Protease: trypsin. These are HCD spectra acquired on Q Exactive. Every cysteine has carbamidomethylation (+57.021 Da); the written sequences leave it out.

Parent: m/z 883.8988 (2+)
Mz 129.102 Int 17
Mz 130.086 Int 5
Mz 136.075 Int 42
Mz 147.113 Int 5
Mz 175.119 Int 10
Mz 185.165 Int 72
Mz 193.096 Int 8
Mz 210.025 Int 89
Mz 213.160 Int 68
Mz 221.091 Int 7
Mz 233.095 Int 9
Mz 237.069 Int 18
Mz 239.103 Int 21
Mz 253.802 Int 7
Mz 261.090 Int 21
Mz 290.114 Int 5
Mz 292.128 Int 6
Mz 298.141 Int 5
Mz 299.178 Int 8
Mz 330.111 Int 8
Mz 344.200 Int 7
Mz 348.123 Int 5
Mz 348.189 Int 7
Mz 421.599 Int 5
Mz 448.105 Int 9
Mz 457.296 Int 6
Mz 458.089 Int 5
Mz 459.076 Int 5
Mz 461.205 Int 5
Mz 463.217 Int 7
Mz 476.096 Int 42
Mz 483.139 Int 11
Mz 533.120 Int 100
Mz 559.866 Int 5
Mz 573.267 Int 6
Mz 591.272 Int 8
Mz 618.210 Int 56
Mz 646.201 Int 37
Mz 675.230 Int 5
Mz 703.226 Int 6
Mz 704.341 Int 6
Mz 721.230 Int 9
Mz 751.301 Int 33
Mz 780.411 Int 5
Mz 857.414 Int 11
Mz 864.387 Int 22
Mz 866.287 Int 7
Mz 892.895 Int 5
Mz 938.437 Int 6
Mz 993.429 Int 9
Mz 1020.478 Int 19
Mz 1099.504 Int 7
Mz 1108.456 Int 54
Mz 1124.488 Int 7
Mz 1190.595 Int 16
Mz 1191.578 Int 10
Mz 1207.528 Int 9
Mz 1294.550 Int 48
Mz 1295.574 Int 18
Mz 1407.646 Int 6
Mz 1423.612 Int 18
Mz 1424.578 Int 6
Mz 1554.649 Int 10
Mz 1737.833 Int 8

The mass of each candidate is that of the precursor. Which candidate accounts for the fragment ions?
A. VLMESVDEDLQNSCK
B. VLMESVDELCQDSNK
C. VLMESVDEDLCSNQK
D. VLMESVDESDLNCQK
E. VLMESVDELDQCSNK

Answer: B

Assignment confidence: high, 99%
Identified fragments: 185.17 [a2]; 213.16 [b2]; 1108.46 [y9]; 1294.55 [y11]; 751.30 [y6]; 864.39 [y7]; 1423.61 [y12]; 129.10 [y1-H2O]; 1554.65 [y13]; 993.43 [y8]; 1207.53 [y10]; 330.11 [internal-MES-H2O]; 591.27 [y5]; 463.22 [y4]; 348.19 [y3]; 344.20 [b3]; 573.27 [y5-H2O]; 147.11 [y1]; 348.12 [internal-MES]; 130.09 [y1-NH3]; 461.21 [internal-LMES]